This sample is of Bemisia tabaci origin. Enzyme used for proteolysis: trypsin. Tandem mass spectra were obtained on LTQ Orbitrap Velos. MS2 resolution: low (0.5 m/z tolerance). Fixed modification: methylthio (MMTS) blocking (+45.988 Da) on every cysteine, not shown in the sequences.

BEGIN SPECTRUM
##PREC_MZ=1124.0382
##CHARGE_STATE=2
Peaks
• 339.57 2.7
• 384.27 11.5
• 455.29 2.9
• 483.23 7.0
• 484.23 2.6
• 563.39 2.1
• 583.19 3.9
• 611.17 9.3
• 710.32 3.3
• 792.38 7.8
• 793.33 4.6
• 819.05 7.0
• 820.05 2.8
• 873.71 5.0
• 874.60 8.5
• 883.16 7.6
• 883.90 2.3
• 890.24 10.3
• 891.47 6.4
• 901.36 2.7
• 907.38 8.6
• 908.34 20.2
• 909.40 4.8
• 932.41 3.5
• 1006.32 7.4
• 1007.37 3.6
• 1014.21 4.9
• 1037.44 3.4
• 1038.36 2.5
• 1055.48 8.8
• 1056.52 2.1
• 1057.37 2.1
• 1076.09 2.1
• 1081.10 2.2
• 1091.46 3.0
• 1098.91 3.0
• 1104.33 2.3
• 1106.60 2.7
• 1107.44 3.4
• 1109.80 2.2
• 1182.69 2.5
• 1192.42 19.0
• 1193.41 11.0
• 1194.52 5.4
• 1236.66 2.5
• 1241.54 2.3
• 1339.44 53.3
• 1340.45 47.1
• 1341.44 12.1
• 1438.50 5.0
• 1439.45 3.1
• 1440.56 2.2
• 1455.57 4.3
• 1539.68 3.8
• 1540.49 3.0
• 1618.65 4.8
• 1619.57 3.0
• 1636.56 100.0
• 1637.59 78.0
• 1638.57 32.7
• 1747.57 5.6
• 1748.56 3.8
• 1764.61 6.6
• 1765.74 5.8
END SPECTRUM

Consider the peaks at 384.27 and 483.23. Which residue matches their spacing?
For a gap of 98.96, the match is valine (V), with residue mass 99.07.

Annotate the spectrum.
y5 (563.39), y8 (907.38), y9 (1006.32), y11 (1192.42), y12 (1339.44), y14 (1539.68), y15 (1636.56), y16 (1764.61), y17^2 (932.41), b3 (384.27), b4 (483.23), b5 (611.17), b8 (908.34), b9 (1055.48), b11 (1241.54), b13 (1455.57), y10-NH3 (1104.33), y15-H2O (1618.65), b9-H2O (1037.44), a5 (583.19), b8-H2O or y8-NH3 (890.24), b4+i (484.23), b8+i (909.40), y9+i (1007.37), b9+i (1056.52), y11+i (1193.41), y14+i (1540.49), y15+i (1637.59), y16+i (1765.74)

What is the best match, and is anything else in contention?
GYYVQPTVFADVDDNMTIAK, confident

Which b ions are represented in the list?
b3, b4, b5, b8, b9, b11 and b13.

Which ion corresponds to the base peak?
Peak at m/z 1636.56, assigned y15: the last 15 residues (PTVFADVDDNMTIAK), charge 1+.